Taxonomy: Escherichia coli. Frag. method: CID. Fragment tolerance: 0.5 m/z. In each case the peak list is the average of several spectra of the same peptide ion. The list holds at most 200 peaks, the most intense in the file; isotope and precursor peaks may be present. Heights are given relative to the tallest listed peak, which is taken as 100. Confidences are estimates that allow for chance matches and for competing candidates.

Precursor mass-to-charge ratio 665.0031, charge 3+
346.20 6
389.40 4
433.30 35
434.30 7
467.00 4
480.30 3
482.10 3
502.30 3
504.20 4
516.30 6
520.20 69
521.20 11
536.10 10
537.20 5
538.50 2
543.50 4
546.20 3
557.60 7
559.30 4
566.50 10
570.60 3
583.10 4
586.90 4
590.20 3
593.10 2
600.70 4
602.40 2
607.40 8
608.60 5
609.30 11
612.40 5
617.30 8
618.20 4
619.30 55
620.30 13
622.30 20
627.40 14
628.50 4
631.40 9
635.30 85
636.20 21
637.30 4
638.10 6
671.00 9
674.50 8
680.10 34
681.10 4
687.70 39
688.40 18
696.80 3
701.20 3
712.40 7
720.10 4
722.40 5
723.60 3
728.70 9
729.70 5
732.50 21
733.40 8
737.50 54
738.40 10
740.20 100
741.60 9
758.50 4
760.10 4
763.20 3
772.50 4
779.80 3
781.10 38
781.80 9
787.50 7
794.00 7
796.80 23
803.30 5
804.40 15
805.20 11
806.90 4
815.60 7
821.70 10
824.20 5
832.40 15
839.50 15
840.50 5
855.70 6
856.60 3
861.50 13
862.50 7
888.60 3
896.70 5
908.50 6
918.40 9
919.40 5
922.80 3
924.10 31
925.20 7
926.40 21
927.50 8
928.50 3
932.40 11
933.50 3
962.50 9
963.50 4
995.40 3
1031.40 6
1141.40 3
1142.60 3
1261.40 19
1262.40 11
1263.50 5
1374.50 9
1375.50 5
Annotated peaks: 346.20 -> y3 +QAK, 433.30 -> y4 +S, 520.20 -> y5 +S, 619.30 -> y6 +V, 861.50 -> y8 +EL, 962.50 -> y9 +T, 538.50 -> y10++ +L, 680.10 -> y13++ +PAD, 536.10 -> b5, 635.30 -> b6 +V, 918.40 -> b9 +PAD, 1031.40 -> b10 +L, 1374.50 -> b13 +TEL, 687.70 -> b13++, 737.50 -> b14++ +V, 781.10 -> b15++ +S, 924.10 -> b18++ +SQA, 502.30 -> y5-H2O, 671.00 -> y13-H2O++, 617.30 -> b6-H2O, 607.40 -> a6, 622.30 -> b12-H2O++ or y12-H2O++, 631.40 -> y12++ or b12++, 732.50 -> y7 or b7, 1261.40 -> b12 or y12, 434.30 -> y4 isotope, 521.20 -> y5 isotope, 618.20 -> b6-H2O isotope, 620.30 -> y6 isotope, 636.20 -> b6 isotope, 862.50 -> y8 isotope, 919.40 -> b9 isotope, 963.50 -> y9 isotope, 1375.50 -> b13 isotope
Assignment: MGAEFVPADLTELVSSQAK (high, 99%)
Bonds covered: 10 of 18